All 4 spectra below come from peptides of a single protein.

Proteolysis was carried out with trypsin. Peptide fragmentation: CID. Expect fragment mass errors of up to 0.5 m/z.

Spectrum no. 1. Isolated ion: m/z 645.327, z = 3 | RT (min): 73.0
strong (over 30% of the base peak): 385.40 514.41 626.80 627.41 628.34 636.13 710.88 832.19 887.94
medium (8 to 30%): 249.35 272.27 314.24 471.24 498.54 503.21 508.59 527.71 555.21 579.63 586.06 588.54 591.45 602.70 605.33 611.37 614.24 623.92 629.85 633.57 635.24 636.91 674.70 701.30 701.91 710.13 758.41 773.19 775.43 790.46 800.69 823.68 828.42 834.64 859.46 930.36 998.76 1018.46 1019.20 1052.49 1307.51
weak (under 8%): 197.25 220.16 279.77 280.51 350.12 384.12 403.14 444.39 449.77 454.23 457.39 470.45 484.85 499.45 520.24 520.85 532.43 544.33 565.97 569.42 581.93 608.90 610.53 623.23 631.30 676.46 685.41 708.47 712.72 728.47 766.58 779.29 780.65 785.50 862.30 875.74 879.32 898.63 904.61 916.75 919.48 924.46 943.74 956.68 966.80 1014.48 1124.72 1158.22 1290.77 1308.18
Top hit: AAGANLEYEVGTMIEIPR 99%
Ion assignments: 272.27 is y2, 314.24 is y5^2+ or b7^2+, 385.40 is y3, 498.54 is b6, 508.59 is y9^2+, 514.41 is y4, 627.41 is y5 or b7, 701.91 is b14-H2O^2+, 710.88 is b14^2+, 758.41 is y6, 775.43 is b15^2+ or y13^2+, 790.46 is b8, 832.19 is b16^2+, 859.46 is y7, 898.63 is y8-H2O, 916.75 is y8, 919.48 is b9, 1018.46 is b10, 1307.51 is b13 or y11

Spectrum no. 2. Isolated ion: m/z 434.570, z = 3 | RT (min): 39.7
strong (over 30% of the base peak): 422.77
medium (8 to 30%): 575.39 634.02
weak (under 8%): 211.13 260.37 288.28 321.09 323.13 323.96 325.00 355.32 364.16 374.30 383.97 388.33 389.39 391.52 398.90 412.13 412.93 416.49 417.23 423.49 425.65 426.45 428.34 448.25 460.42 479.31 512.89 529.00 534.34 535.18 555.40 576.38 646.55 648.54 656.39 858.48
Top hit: QVVVETADAEIK 99%
Ion assignments: 260.37 is y2, 355.32 is b7-H2O^2+, 374.30 is y7^2+, 389.39 is y3, 426.45 is b4, 512.89 is b10-H2O^2+, 529.00 is y10-H2O^2+, 555.40 is b5, 575.39 is y5, 576.38 is y5 isotope

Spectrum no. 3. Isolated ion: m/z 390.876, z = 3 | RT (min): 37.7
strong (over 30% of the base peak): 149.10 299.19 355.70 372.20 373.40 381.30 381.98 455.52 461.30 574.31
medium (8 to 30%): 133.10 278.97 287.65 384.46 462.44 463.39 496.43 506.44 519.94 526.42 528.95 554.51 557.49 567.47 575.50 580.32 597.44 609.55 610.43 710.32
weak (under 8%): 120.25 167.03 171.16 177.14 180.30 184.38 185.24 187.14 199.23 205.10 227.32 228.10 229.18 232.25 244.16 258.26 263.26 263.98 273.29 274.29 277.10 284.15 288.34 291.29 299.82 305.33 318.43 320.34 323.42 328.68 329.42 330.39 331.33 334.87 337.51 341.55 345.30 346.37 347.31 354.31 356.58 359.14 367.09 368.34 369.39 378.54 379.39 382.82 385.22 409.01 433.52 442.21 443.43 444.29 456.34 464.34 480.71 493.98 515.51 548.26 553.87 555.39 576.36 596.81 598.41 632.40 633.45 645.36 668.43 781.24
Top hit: LAAAQAAIAEQN 99%
Ion assignments: 133.10 is y1, 185.24 is b2, 299.19 is b7^2+, 355.70 is b8^2+, 372.20 is y3-H2O, 455.52 is b5 or b10^2+, 461.30 is y4, 462.44 is y4 isotope, 519.94 is b11^2+, 526.42 is b6, 574.31 is y5, 575.50 is y5 isotope, 597.44 is b7, 598.41 is b7 isotope, 645.36 is y6

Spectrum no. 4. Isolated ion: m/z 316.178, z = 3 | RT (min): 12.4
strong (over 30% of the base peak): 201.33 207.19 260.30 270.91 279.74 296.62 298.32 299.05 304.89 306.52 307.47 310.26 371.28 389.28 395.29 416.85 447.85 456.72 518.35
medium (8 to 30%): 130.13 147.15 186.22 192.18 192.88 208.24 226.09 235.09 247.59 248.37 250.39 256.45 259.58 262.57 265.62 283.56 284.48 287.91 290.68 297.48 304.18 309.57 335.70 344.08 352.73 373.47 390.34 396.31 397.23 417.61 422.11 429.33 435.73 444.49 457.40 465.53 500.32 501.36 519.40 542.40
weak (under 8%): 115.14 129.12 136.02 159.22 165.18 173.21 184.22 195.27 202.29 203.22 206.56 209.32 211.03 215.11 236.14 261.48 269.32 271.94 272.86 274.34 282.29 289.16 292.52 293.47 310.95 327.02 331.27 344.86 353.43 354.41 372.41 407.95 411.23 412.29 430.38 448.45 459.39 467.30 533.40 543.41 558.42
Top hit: NKSVEEIK 99%
Ion assignments: 147.15 is y1, 260.30 is y2, 279.74 is b5^2+, 309.57 is y5^2+, 310.26 is p-H2O^3+, 352.73 is y6^2+, 389.28 is y3, 390.34 is y3 isotope, 416.85 is y7^2+, 429.33 is b4, 430.38 is b4 isotope, 518.35 is y4, 519.40 is y4 isotope, 558.42 is b5

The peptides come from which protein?
Pyruvate, phosphate dikinase (SAMN02745229_00955, A0A1M5W8Z3, Butyrivibrio fibrisolvens).

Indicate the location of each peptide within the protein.
NKSVEEIK (645-652), QVVVETADAEIK (723-734), AAGANLEYEVGTMIEIPR (735-752), LAAAQAAIAEQN (868-879).

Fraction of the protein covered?
Covered residues: 50/879 (6%).